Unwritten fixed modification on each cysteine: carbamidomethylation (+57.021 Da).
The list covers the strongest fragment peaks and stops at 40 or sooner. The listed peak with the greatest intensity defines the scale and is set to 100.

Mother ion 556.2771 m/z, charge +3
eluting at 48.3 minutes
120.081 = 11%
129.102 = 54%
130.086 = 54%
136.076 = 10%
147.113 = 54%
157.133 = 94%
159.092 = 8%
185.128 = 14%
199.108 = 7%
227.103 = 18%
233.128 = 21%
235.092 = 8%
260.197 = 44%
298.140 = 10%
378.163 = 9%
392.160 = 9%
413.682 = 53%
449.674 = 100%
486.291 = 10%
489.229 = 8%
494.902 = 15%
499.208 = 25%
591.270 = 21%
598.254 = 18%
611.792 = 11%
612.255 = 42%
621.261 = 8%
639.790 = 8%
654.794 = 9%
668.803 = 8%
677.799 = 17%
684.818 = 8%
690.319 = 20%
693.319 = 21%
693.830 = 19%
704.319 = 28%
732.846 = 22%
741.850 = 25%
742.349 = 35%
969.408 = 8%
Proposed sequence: ALPYWNDVIAPEIK plus a calcium ion in place of two protons (+37.947 Da), site not determined
Reliability: uncertain, 40%
Also possible: anything else, uncertain, 60%
Peak assignments:
- y1-H2O, 129.102
- y1-NH3, 130.086
- Imm-Y, 136.076
- y1, 147.113
- a2, 157.133
- Imm-W, 159.092
- b2, 185.128
- y2, 260.197
- internal APE, 298.140
- y4, 486.291
- y12(3+), 494.902
- y10(2+), 611.792
- y11(2+), 693.319
- y12-H2O(2+), 732.846
- y12(2+), 741.850
- y12(2+) 13C, 742.349

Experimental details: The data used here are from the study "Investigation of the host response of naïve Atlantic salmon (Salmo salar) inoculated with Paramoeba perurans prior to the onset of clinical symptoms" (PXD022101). The material is from Salmo salar. Conditions of this sample: material: blood serum. Enzymatic digestion was performed using trypsin. Instrument: Q Exactive, HCD.